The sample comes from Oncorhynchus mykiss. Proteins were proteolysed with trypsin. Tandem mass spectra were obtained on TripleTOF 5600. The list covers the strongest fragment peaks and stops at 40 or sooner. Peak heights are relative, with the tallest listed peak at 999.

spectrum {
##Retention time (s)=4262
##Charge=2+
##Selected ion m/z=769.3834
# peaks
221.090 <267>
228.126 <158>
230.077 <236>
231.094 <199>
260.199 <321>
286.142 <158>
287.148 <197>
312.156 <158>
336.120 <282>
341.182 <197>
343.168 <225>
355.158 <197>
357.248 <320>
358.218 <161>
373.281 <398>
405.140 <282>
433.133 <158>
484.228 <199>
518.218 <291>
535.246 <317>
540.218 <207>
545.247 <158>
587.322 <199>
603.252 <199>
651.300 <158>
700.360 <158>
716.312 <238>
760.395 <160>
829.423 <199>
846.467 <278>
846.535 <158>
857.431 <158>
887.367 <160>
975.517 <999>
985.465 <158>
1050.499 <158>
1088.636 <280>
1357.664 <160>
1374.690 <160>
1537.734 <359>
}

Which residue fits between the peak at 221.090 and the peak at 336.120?
The peaks are 115.030 apart, matching aspartate (D) with residue mass 115.027.

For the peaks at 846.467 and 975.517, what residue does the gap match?
The difference is 129.050, which corresponds to glutamate (E), residue mass 129.043.

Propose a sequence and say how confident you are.
  YGDNLENDIMLLK, almost certain, 99%

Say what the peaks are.
975.517 is y8; 373.281 is y3; 260.199 is y2; 336.120 is b3; 846.467 is y7; 221.090 is b2; 358.218 is IML internal; 1357.664 is y12-NH3; 1374.690 is y12; 433.133 is b4-NH3

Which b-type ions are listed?
b2 and b3.

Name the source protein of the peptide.
Granzyme M (LOC100653474, A0A8C7QBC0), residues 105 to 117 (shared; other genes: 1).

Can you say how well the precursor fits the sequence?
The deviation from the calculated m/z of 769.3820 is +1.9 ppm.

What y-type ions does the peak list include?
y2, y3, y7, y8 and y12.